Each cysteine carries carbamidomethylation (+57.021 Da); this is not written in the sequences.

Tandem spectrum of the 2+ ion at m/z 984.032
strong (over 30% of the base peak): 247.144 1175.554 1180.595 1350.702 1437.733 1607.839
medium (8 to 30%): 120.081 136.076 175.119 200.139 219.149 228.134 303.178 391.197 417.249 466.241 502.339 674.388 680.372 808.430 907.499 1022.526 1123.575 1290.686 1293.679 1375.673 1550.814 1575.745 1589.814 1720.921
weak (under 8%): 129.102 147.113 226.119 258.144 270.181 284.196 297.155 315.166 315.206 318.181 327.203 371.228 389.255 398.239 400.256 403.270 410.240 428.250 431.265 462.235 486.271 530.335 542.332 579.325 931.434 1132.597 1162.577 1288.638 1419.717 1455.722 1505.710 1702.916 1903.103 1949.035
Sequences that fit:
- VFIGLSGLGTDVQTLYQR [confident, 99%]
Chemical formula: C89H143N23O27
Explained intensity: 74%
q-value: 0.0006
Source protein: Proteasome subunit beta (LOC104244488, A0A1U7Y8F7)
Protein positions: 49-66
Order taken from the database: V1-F2
Peak assignments: 120.081 -> F immonium | 136.076 -> Y immonium | 175.119 -> y1 | 200.139 -> internal-VQ-CO | 219.149 -> a2 | 228.134 -> internal-VQ | 247.144 -> b2 | 258.144 -> internal-GLS | 284.196 -> internal-IGL | 303.178 -> y2 | 315.166 -> internal-GLSG | 318.181 -> internal-FIG | 371.228 -> internal-IGLS | 389.255 -> a4 | 417.249 -> b4 | 431.265 -> internal-FIGL | 466.241 -> y3 | 502.339 -> a5 | 530.335 -> b5 | 579.325 -> y4 | 674.388 -> b7 | 680.372 -> y5 | 808.430 -> y6 | 907.499 -> y7 | 1022.526 -> y8 | 1123.575 -> y9 | 1162.577 -> y10-H2O | 1180.595 -> y10 | 1293.679 -> y11 | 1350.702 -> y12 | 1419.717 -> y13-H2O | 1437.733 -> y13 | 1550.814 -> y14 | 1589.814 -> y15-H2O | 1607.839 -> y15 | 1702.916 -> y16-H2O | 1720.921 -> y16

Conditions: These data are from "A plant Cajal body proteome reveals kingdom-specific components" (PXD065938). organism=Nicotiana benthamiana. Digestion enzyme: trypsin. These are deconvoluted peaks, so an ion of higher charge, the precursor included, can appear at its 1+ m/z.